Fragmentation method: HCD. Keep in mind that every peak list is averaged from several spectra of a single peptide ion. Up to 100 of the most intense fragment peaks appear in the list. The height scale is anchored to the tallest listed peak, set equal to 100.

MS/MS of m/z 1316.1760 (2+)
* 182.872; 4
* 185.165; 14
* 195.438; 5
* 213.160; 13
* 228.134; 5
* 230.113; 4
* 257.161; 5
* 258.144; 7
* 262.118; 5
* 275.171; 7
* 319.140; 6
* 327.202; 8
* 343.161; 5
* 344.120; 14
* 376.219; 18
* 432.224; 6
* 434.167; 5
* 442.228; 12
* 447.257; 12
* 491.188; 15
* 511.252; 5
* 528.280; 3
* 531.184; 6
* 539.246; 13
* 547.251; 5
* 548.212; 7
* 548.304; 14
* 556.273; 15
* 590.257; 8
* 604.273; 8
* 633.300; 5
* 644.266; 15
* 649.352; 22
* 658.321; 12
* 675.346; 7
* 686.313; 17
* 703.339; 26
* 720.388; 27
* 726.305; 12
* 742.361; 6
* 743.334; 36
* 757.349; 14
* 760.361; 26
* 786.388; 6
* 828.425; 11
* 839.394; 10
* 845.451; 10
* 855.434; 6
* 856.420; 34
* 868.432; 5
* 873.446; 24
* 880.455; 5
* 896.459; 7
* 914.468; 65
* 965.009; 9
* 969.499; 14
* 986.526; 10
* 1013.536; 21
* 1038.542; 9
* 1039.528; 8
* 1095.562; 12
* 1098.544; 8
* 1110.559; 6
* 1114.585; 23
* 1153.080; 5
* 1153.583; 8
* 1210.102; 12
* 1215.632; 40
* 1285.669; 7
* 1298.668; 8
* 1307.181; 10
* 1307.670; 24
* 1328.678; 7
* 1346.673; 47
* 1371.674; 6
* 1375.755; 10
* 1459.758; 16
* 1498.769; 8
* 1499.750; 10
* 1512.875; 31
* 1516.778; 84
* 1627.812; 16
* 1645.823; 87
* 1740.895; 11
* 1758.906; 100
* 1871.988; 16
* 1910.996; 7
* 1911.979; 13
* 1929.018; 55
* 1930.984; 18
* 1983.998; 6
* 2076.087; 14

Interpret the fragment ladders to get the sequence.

The neutral mass is 2630.337 Da for the 2+ precursor at m/z 1316.1760.

Here is the y series, read from the C-terminus and starting from water plus a proton (19.018):
y2 275.171: +256.153 = a gap that fits K + Q (order open)
y3 376.219: +101.048 = T
y4 447.257: +71.038 = A
y5 548.304: +101.047 = T
y6 649.352: +101.048 = T
y7 720.388: +71.036 = A
y ion 914.468: +194.080 = a gap that fits G + H (order open)
y ion 1013.536: +99.068 = V
y ion 1114.585: +101.049 = T
y ion 1215.632: +101.047 = T
y ion 1346.673: +131.041 = M
y ion 1459.758: +113.085 = L/I
y ion 1516.778: +57.020 = G
y ion 1645.823: +129.045 = E
y ion 1758.906: +113.083 = L/I
y ion 1871.988: +113.082 = L/I
y ion 1929.018: +57.030 = G
y ion 2076.087: +147.069 = F
Beyond the last y ion, up to the whole peptide (MH+): 555.26 = a gap, left open

b series read N-terminus first; origin at a proton (1.007):
b2 213.160: +212.153 = a gap that fits L/I + V (order open)
b3 327.202: +114.042 = N
b4 442.228: +115.026 = D
b5 556.273: +114.045 = N
b6 703.339: +147.066 = F
b7 760.361: +57.022 = G
b8 873.446: +113.085 = L/I
b9 986.526: +113.080 = L/I
b ion 1285.669: +299.143 = a gap, left open

Combined: [212.153 Da]NDNFGLLEGLMTTV[194.080 Da]ATTAT[256.153 Da]. These steps give only the mass of each gap. L is written for L/I.

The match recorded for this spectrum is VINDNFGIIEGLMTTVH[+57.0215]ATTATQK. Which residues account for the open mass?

- VI: calculated 212.152, observed 212.153
- H[+57.0215]: calculated 194.080, observed 194.080
- QK: calculated 256.154, observed 256.153
The whole peptide comes to 2630.337 Da, against 2630.337 measured.

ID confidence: secure
Peak labels:
1758.906  y16
1645.823  y15
1516.778  y14
914.468  y8
1929.018  y18
1346.673  y12
1215.632  y11
743.334  b7-NH3
856.420  b8-NH3
720.388  y7
703.339  b6
760.361  b7
873.446  b8
1307.670  p-NH3++
1114.585  y10
649.352  y6
1013.536  y9
376.219  y3
686.313  b6-NH3
1459.758  y13
1871.988  y17
1627.812  y15-H2O
556.273  b5
491.188  internal NDNF
344.120  internal NDN
548.304  y5
969.499  b9-NH3
2076.087  y19
185.165  a2
213.160  b2
539.246  b5-NH3
1911.979  b17
1095.562  y20++
1210.102  y22++
442.228  b4
447.257  y4
1740.895  y16-H2O
1307.181  p-H2O++
1499.750  b14-H2O
845.451  a8
986.526  b9
1038.542  y19++
965.009  y18++
1153.583  y21++ 13C
1498.769  y14-H2O
327.202  b3
1098.544  b10-NH3
275.171  y2
896.459  y8-H2O
1285.669  b12
675.346  a6
258.144  y2-NH3
1910.996  y18-H2O
432.224  internal NFGI
319.140  internal NFG
855.434  b8-H2O
1153.080  y21++
262.118  internal NF
257.161  y2-H2O
228.134  internal IN
343.161  internal IND
434.167  internal DNFG
230.113  internal TQ
528.280  a5